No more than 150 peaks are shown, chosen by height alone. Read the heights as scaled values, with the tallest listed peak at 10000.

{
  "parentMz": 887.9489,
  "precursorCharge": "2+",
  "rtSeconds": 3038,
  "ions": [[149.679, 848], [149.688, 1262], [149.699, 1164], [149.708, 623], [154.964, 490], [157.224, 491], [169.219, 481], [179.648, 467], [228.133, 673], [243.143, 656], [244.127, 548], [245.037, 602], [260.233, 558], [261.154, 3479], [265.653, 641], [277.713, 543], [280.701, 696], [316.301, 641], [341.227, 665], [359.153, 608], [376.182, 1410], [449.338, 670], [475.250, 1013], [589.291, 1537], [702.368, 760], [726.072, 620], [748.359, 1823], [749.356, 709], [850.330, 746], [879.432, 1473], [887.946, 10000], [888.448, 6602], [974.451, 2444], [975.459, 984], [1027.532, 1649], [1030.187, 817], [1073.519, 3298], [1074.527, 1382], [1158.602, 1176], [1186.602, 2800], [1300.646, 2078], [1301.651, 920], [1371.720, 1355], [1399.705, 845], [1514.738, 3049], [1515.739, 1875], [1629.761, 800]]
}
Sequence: ALRDEYPEVLNVDNK, 99%
Elemental formula: C77H123N21O27
Measured neutral mass: 1773.883 Da
Specificity: one end was not made by the enzyme
Peak assignments:
y2 261.154
y3 376.182
y4 475.250
y5 589.291
y6 702.368
y9 1027.532
b3 341.227
b6 748.359
b8 974.451
b9 1073.519
b10 1186.602
b11 1300.646
b12 1399.705
b13 1514.738
y2-H2O 243.143
y2-NH3 244.127
y3-NH3 359.153
a10 1158.602
a12 1371.720
precursor-NH3++ 879.432
precursor++ 887.946
int. LN 228.133
precursor++ isotope 888.448
b8 isotope 975.459
b9 isotope 1074.527
b11 isotope 1301.651
b13 isotope 1515.739

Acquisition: Protease: trypsin. The fragmentation method was HCD, and the measurements were made on Orbitrap Fusion Lumos.